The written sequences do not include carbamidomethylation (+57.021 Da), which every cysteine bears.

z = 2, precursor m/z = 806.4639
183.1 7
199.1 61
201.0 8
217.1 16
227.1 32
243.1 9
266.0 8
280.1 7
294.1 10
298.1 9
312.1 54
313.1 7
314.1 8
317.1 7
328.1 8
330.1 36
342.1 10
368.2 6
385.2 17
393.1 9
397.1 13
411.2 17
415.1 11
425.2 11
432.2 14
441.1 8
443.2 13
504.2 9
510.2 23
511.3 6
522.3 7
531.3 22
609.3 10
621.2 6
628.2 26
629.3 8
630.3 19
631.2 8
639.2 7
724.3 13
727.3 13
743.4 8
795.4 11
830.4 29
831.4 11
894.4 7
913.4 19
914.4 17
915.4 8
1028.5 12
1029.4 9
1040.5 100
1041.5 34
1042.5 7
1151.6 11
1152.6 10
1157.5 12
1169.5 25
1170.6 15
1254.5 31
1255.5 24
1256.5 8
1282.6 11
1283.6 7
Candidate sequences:
* ESLIEPLSIVVDAVK: 99%
Theoretical neutral mass: 1610.9131 Da
Share of listed intensity explained: 51%
Bond coverage: 10 of 14
Taxon: Trichodesmium erythraeum
Observed mass: 1610.913 Da
Stretches of unproven order: E1-S2, P6-L7, A13-K15
Fragment annotation:
mz,ion
199.1,b2-H2O
217.1,b2
312.1,b3-H2O
317.1,y3
330.1,b3
415.1,y4-NH3 or a4
425.2,b4-H2O
432.2,y4
443.2,b4
531.3,y5
630.3,y6
631.2,y6 iso1
743.4,y7
830.4,y8
831.4,y8 iso1
1040.5,y10
1041.5,y10 iso1
1151.6,y11-H2O
1169.5,y11
1170.6,y11 iso1
1282.6,y12
1283.6,y12 iso1

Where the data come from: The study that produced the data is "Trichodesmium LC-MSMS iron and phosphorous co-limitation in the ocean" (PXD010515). The sample was sourced from Trichodesmium erythraeum IMS101. Sample details: strain: IMS101. The sample was digested using trypsin. Spectra were acquired on Orbitrap Fusion. Fragment masses are of low resolution, good to about 0.5 m/z.